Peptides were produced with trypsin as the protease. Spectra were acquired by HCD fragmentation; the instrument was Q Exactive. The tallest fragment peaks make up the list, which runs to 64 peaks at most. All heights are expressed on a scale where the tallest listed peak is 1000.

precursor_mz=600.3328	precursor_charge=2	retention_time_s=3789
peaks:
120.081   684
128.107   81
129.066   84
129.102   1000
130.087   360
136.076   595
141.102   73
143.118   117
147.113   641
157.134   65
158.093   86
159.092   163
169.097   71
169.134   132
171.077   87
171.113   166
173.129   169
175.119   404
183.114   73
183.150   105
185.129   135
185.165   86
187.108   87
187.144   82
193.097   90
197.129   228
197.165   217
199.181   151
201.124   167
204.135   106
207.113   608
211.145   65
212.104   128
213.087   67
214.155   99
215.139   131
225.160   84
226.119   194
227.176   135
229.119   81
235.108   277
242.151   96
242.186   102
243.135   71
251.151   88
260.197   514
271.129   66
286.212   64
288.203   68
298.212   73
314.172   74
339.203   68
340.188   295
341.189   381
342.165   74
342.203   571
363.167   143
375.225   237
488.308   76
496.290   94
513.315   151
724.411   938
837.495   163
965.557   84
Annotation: 120.081 imm(F) | 158.093 y1-17 | 175.119 y1 | 207.113 a2 | 235.108 b2 | 288.203 y2 | 339.203 int QLP | 363.167 b3 | 496.290 y4-17 | 513.315 y4 | 724.411 y6 | 837.495 y7 | 965.557 y8
Potential peptides:
1) SFQLPNPQIR, 0.99
Mods: none
Monoisotopic mass: 1198.6459 Da
Explained intensity: 29%
Cleavages seen: 6 of 9
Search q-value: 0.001
Order taken from the database: S1-F2, P5-N6, P7-Q8